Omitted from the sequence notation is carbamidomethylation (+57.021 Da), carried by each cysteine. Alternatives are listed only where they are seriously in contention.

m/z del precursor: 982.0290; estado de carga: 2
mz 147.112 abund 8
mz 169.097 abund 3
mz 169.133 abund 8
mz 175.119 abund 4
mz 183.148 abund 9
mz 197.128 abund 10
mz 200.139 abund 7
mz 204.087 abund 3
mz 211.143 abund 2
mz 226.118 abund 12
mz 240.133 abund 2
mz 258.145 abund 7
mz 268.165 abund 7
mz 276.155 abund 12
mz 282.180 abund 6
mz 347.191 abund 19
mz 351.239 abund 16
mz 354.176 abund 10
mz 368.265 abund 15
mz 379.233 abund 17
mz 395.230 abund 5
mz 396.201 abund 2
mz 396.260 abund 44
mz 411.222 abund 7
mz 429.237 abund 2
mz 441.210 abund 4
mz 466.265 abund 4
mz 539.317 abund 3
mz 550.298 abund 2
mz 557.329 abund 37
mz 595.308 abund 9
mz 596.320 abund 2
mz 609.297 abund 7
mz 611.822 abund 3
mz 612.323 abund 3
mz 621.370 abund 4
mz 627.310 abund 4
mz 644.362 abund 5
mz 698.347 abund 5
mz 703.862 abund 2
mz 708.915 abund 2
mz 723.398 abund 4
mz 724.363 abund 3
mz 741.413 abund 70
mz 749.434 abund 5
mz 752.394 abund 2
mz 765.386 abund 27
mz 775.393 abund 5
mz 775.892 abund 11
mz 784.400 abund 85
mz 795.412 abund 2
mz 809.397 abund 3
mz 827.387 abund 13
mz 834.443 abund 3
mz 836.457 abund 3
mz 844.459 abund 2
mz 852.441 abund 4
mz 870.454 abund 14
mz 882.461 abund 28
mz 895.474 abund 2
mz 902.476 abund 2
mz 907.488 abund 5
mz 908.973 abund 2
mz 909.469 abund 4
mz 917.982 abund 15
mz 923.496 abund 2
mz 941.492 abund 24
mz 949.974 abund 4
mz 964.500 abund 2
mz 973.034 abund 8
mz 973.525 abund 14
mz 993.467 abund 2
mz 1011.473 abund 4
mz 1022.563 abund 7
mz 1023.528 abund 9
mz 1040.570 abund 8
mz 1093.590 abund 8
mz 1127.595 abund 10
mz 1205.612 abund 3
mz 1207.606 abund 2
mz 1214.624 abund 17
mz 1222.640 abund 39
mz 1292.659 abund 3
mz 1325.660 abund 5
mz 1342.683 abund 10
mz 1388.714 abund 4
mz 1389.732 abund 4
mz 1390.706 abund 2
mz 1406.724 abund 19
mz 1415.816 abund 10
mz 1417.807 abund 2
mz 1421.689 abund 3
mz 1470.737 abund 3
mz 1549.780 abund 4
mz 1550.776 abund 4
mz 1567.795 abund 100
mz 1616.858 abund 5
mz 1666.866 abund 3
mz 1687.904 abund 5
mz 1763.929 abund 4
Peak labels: 147.112 (y1), 276.155 (y2), 347.191 (y3), 557.329 (y5), 644.362 (y6), 741.413 (y7), 870.454 (y8), 941.492 (y9), 1040.570 (y10), 1127.595 (y11), 1214.624 (y12), 1342.683 (y13), 1470.737 (y14), 1567.795 (y15), 784.400 (y15²⁺), 1666.866 (y16), 1763.929 (y17), 882.461 (y17²⁺), 917.982 (y18²⁺), 200.139 (b2), 396.260 (b4), 621.370 (b6), 749.434 (b7), 836.457 (b8), 923.496 (b9), 1022.563 (b10), 1093.590 (b11), 1222.640 (b12), 611.822 (b12²⁺), 1406.724 (b14), 703.862 (b14²⁺), 752.394 (b15²⁺), 1616.858 (b16), 1687.904 (b17), 844.459 (b17²⁺), 908.973 (b18²⁺), 258.145 (y2-H2O), 539.317 (y5-H2O), 723.398 (y7-H2O), 852.441 (y8-H2O), 1023.528 (y10-NH3), 1325.660 (y13-NH3), 1549.780 (y15-H2O), 1550.776 (y15-NH3), 775.393 (y15-H2O²⁺), 775.892 (y15-NH3²⁺), 909.469 (y18-NH3²⁺), 379.233 (b4-NH3), 1205.612 (b12-NH3), 1388.714 (b14-H2O), 368.265 (a4), 973.525 (precursor-NH3²⁺), 169.097 (internal-AP), 169.133 (internal-PV-CO), 183.148 (internal-PL-CO), 197.128 (internal-PV), 211.143 (internal-PL), 226.118 (internal-PQ), 268.165 (internal-APV), 282.180 (internal-PLA), 354.176 (internal-PQQ), 395.230 (internal-PSPL), 411.222 (internal-PLAE), 441.210 (internal-PQQS), 466.265 (internal-PSPLA), 550.298 (internal-PVPQQ), 595.308 (internal-PSPLAE), 627.310 (internal-PQQSSV), 612.323 (b12²⁺ iso1)
Match: KAPVPQQSSVAEPSPLAEK
Probability: 99%
Other candidates: nothing close
Mods: none | Molecular formula: C86H143N23O29 | Bonds covered: 18 of 18 | Precursor neutral mass: 1962.043 Da

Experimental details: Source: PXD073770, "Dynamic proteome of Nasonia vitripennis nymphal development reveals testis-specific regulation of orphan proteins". Sample source (organism): Nasonia vitripennis. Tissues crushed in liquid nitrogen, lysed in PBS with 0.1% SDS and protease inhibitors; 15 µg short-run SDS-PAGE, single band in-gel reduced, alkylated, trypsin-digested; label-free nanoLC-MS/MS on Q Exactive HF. Protease: trypsin. The instrument was Q Exactive HF.